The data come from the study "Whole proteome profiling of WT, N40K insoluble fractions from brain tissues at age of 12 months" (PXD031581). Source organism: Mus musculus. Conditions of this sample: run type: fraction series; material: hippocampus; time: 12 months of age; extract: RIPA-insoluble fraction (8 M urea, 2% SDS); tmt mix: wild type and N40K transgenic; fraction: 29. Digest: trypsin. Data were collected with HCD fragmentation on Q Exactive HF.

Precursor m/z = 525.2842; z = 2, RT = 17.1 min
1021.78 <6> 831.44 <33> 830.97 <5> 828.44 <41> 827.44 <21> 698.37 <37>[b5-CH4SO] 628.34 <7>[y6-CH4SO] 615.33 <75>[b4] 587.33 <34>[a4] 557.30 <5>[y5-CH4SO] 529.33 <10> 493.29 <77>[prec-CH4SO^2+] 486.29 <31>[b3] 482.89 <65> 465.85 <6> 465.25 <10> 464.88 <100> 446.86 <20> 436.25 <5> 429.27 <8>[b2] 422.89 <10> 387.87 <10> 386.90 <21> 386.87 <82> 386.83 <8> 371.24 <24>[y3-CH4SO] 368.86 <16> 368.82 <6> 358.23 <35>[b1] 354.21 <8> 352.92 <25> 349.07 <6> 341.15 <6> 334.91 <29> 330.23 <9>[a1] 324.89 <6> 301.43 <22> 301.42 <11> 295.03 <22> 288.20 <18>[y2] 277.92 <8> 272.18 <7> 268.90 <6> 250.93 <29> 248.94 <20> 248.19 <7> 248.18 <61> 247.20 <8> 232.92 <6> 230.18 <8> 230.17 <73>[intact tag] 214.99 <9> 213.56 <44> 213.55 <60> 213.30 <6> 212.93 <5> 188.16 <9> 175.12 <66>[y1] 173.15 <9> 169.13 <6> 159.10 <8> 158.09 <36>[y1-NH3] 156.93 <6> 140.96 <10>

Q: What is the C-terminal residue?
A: That is arginine (R).

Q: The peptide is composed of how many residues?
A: It contains 7 residues.

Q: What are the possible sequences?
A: [+229.1629]-QAGEM[+15.9949]IR
Match confidence: 0.99